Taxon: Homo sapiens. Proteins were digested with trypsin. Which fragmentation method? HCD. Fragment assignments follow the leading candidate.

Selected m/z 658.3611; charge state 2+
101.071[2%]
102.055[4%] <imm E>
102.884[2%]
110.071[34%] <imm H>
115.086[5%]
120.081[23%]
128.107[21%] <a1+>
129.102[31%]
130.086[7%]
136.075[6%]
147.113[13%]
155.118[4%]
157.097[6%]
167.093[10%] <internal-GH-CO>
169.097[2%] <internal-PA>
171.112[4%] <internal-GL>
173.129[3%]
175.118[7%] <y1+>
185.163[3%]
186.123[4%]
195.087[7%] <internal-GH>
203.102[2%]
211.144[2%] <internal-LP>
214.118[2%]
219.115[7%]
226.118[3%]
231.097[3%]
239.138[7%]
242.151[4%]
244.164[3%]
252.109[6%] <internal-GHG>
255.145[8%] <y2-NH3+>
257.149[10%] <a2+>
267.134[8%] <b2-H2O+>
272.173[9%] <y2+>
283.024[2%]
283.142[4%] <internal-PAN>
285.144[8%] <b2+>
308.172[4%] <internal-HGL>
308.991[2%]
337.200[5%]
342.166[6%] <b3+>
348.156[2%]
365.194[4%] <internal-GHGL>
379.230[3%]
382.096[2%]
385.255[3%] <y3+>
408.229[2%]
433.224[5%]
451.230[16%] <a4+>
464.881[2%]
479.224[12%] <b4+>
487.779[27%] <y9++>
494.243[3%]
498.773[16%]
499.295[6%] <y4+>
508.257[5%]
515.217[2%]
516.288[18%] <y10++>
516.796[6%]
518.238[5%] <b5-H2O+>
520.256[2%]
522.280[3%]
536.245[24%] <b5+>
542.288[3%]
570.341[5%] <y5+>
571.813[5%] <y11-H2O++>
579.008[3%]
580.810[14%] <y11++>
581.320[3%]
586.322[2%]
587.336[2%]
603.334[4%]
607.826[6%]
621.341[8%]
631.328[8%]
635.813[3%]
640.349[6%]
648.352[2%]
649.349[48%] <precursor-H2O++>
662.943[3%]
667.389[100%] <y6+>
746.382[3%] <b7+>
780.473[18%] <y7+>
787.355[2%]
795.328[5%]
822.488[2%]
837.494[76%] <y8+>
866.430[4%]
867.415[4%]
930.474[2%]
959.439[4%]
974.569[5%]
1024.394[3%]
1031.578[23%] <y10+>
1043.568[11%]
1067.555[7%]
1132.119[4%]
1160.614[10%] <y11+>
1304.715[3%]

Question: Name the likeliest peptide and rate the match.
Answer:
- (+42.01)-LEGHGLPANLPR, probability 99%